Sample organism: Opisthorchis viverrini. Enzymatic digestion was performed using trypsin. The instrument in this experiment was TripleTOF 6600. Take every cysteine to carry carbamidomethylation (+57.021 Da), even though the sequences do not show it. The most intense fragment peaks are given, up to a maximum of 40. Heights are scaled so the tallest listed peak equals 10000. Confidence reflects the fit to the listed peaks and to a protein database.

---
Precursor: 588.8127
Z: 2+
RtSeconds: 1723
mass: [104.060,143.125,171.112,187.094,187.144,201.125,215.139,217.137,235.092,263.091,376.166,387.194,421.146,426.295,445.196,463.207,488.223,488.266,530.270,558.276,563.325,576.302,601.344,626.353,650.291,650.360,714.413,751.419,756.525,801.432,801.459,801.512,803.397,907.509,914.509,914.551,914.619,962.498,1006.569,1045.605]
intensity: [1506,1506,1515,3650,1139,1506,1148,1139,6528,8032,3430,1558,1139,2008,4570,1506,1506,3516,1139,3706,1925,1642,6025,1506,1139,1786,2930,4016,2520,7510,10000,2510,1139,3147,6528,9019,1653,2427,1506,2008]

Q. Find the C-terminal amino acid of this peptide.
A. R, arginine.

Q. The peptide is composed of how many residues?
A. Residues: 10.

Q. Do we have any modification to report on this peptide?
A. None to report.

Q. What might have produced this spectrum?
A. MMISLLQANR
Posterior probability: 0.99

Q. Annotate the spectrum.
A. y(4) = 488.266, y(5) = 601.344, y(6) = 714.413, y(7) = 801.459, y(8) = 914.551, y(9) = 1045.605, b(2) = 263.091, b(3) = 376.166, b(4) = 463.207, b(5) = 576.302, b(4)-H2O = 445.196, b(5)-H2O = 558.276, a(2) = 235.092, internal IS = 201.125

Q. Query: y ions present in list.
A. y4, y5, y6, y7, y8 and y9.

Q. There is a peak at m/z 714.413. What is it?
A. At m/z 714.413: y(6), corresponding to the last 6 residues (LLQANR), charge 1+.

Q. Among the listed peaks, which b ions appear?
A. b2, b3, b4 and b5.

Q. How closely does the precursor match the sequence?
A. The expected m/z is 588.8150, making the error -3.9 ppm.